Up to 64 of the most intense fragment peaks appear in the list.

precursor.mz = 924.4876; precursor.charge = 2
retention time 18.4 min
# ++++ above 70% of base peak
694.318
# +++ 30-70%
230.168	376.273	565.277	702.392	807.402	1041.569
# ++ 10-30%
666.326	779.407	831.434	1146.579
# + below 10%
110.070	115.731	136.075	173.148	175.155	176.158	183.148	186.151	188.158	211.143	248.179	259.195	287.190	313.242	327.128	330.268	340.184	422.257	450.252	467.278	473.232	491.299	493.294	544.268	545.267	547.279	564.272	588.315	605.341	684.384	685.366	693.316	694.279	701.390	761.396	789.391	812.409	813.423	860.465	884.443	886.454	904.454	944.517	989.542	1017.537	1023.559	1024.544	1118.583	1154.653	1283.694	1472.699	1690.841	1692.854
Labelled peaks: 376.273 [y1] | 491.299 [y2] | 605.341 [y3] | 702.392 [y4] | 831.434 [y5] | 944.517 [y6] | 1041.569 [y7] | 1154.653 [y8] | 1283.694 [y9] | 287.190 [b1] | 450.252 [b2] | 565.277 [b3] | 694.318 [b4] | 807.402 [b5] | 904.454 [b6] | 1017.537 [b7] | 1146.579 [b8] | 1472.699 [b11] | 588.315 [y3-NH3] | 684.384 [y4-H2O] | 685.366 [y4-NH3] | 813.423 [y5-H2O] | 1023.559 [y7-H2O] | 1024.544 [y7-NH3] | 789.391 [b5-H2O] | 259.195 [a1] | 422.257 [a2] | 666.326 [a4] | 779.407 [a5] | 989.542 [a7] | 1118.583 [a8] | 183.148 [int IP-CO] | 211.143 [int IP] | 327.128 [int PND] | 340.184 [int EIP] | 136.075 [imm(Y)] | 230.168 [whole tag]
Call: (+229.16)-GYDEIPLEPNDK(+229.16) [99%]
Modified residues: a TMT 6/10/11-plex tag on the N-terminus and a TMT 6/10/11-plex tag on K12
Mass error: -6.1 ppm
Share of listed intensity explained: 91%
Backbone bonds with an ion: 11 of 11
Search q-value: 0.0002
Measured neutral mass: 1846.961 Da
Residues the ladder does not order: none

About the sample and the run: They suggest casein labelled with tandem mass tags (TMT) and measured in four runs, possibly as a method or standard test. The digestion used trypsin. Fragmentation = HCD.